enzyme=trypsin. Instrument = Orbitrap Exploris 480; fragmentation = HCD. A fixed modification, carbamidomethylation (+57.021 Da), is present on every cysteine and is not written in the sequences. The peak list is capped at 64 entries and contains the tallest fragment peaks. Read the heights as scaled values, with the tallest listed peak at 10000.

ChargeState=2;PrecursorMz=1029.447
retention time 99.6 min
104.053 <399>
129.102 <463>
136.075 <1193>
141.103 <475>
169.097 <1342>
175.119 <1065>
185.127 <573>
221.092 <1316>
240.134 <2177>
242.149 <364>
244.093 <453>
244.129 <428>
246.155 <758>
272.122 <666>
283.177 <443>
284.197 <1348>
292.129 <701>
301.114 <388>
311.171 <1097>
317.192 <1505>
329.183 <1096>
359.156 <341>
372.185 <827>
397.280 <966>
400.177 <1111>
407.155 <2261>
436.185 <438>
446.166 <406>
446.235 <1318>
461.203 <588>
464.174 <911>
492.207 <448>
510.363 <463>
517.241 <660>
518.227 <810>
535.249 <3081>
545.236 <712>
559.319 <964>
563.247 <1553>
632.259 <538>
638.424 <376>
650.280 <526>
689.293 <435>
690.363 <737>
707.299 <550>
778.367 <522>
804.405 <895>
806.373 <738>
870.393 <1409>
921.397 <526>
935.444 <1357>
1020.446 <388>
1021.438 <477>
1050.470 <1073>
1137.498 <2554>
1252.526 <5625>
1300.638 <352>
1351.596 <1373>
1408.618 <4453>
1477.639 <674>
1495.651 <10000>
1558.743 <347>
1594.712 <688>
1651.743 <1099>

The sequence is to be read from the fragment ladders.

Given a precursor m/z of 1029.447 and a charge of 2+, the neutral mass equals 2056.879 Da.

y series, read from the C-terminus, starting from water plus a proton (19.018):
y1 175.119: +156.101 = R
y2 246.155: +71.036 = A
y3 317.192: +71.037 = A
y4 446.235: +129.043 = E
y5 559.319: +113.084 = L/I
y6 690.363: +131.044 = M
y7 804.405: +114.042 = N
y8 935.444: +131.039 = M
y9 1050.470: +115.026 = D
y10 1137.498: +87.028 = S
y11 1252.526: +115.028 = D
y12 1351.596: +99.070 = V
y13 1408.618: +57.022 = G
y14 1495.651: +87.033 = S
y15 1594.712: +99.061 = V
y16 1651.743: +57.031 = G
Last y -> MH+ (whole peptide): 406.14 = residues left unassigned

b series read N-terminus first; origin at a proton (1.007):
b2 221.092: +220.085 = a gap, perhaps G + Y
b3 292.129: +71.037 = A
b4 407.155: +115.026 = D
b5 464.174: +57.019 = G
b6 563.247: +99.073 = V
b7 650.280: +87.033 = S
b8 707.299: +57.019 = G
b9 806.373: +99.074 = V
b10 921.397: +115.024 = D

Result: (220.085 Da)ADGVSGVDSDMNMLEAAR, incomplete where a mass is shown. L is written for L/I.

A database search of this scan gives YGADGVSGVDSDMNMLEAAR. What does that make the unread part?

YG accounts for the 220.085 gap (calc. 220.085).
The whole peptide comes to 2056.883 Da, against 2056.879 measured.

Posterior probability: 99%
Explained peaks:
104.053  M immonium
136.075  Y immonium
175.119  y1
221.092  b2
244.093  internal GAD
244.129  internal GVS
246.155  y2
272.122  internal DGV
292.129  b3
301.114  internal GADG
317.192  y3
359.156  internal DGVS
407.155  b4
436.185  a5
446.166  b5-H2O
446.235  y4
464.174  b5
535.249  a6
545.236  b6-H2O
559.319  y5
563.247  b6
650.280  b7
689.293  b8-H2O
690.363  y6
707.299  b8
778.367  a9
804.405  y7
806.373  b9
921.397  b10
935.444  y8
1020.446  precursor-H2O++
1050.470  y9
1137.498  y10
1252.526  y11
1351.596  y12
1408.618  y13
1477.639  y14-H2O
1495.651  y14
1594.712  y15
1651.743  y16